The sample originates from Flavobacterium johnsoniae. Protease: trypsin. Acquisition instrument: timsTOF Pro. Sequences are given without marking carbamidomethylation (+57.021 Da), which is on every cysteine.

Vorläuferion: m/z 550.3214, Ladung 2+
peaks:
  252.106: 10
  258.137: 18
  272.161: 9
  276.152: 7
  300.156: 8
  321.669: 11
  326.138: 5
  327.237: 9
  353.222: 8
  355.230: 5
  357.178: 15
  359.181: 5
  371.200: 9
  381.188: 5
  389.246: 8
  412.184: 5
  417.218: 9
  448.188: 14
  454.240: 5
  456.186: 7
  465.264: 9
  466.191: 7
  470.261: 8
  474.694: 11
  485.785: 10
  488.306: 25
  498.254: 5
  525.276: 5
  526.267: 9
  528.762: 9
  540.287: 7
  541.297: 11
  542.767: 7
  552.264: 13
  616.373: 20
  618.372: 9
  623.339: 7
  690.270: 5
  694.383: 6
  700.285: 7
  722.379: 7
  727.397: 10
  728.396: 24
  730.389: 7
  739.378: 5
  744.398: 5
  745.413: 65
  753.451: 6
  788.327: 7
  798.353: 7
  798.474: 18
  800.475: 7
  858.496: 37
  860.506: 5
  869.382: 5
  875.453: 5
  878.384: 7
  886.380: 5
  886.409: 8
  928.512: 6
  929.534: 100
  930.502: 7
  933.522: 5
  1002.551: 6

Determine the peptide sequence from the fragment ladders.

Precursor m/z = 550.3214, charge = 2+, neutral mass = 1098.628 Da.

y series from the C-terminal end, starting value H2O + H+ (19.018):
y2 276.152: +257.134 = perhaps A + W, or E + K, or R + T (order unknown)
y3 389.246: +113.094 = L/I
y4 488.306: +99.060 = V
y5 616.373: +128.067 = Q
y6 745.413: +129.040 = E
y7 858.496: +113.083 = L/I
y8 929.534: +71.038 = A
Interval from the last y ion to the full peptide (MH+): 170.10 = perhaps A + V, or G + L/I (order unknown)

Combined: (170.10 Da)ALEQVL(257.134 Da). These steps give only the mass of each gap. Leu and Ile weigh the same, so both are written L.

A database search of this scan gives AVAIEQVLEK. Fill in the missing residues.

AV accounts for the 170.10 gap (calc. 170.106).
EK accounts for the 257.134 gap (calc. 257.138).
Peptide mass: 1098.628 Da (calculated).

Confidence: 99%
Annotation: 276.152: y2, 355.230: b4, 357.178: internal-EQV, 389.246: y3, 465.264: y8++, 470.261: internal-IEQV, 488.306: y4, 616.373: y5, 694.383: b7-NH3, 727.397: y6-H2O, 728.396: y6-NH3, 745.413: y6, 858.496: y7, 929.534: y8